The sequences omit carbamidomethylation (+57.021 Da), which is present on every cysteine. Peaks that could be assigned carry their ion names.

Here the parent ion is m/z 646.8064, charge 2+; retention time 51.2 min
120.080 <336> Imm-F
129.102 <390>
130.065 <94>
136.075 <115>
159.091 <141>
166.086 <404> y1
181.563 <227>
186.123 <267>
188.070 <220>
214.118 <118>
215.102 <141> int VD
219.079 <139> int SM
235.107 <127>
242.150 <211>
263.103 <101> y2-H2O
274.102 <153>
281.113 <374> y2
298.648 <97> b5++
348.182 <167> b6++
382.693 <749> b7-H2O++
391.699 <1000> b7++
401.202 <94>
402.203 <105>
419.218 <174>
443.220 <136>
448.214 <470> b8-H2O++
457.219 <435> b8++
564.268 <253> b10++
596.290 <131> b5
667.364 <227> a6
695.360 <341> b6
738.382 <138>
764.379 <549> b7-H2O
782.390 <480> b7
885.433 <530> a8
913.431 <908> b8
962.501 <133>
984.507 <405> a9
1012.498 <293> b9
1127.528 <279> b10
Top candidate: HRNTSVSMVDF - 99%
Mass error: +0.3 ppm
Intensity explained: 76%
Bond coverage: 6 of 10
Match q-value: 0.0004
Protein match: FERM, ARHGEF and pleckstrin domain-containing protein 1 (FARP1, Q9Y4F1)
Organism: Homo sapiens
Order not shown by the fragments: H1-S5

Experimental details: The sample derives from Homo sapiens. Proteolysis was carried out with chymotrypsin. Measured on Orbitrap Eclipse (HCD).